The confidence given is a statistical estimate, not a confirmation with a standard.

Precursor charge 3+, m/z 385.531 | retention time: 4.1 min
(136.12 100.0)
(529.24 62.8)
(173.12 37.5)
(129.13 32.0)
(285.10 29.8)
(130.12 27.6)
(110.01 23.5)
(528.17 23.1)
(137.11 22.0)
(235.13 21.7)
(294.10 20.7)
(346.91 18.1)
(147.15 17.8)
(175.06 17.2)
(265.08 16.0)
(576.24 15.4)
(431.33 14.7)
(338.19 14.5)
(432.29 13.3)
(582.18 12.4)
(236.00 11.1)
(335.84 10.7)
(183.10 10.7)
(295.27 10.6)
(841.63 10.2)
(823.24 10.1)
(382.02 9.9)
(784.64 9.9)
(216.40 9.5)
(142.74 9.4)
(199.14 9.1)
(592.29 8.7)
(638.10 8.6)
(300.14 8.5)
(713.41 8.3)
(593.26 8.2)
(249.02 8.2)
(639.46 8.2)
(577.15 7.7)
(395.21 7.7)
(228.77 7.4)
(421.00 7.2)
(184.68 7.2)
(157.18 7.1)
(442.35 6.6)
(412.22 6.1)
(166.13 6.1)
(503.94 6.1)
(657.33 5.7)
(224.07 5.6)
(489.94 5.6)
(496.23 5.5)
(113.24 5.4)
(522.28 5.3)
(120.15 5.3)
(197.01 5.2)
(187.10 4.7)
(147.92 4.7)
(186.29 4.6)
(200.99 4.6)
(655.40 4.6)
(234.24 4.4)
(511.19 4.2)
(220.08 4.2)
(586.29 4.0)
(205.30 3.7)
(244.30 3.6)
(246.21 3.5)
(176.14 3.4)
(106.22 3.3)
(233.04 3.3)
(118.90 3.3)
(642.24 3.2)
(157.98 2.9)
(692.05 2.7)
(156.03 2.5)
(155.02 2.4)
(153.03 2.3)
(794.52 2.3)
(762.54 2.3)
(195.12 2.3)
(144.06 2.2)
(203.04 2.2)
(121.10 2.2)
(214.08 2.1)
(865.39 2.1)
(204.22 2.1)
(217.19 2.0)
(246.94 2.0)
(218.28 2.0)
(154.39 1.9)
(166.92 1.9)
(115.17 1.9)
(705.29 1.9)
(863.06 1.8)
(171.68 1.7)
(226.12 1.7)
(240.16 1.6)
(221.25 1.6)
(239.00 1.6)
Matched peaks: y1 175.06; y4 529.24; y4²⁺ 265.08; b7²⁺ 442.35; imm(H) 110.01
Rank 1: FFHGHEKPR (about even, 55%)
Precursor neutral mass: 1153.571 Da

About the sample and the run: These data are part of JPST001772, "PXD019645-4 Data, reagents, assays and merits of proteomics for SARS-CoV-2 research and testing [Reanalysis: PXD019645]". The protein sample was treated with trypsin for digestion. These spectra were measured on Orbitrap Fusion Lumos. Fragments were measured at unit resolution, so match them within 0.5 m/z.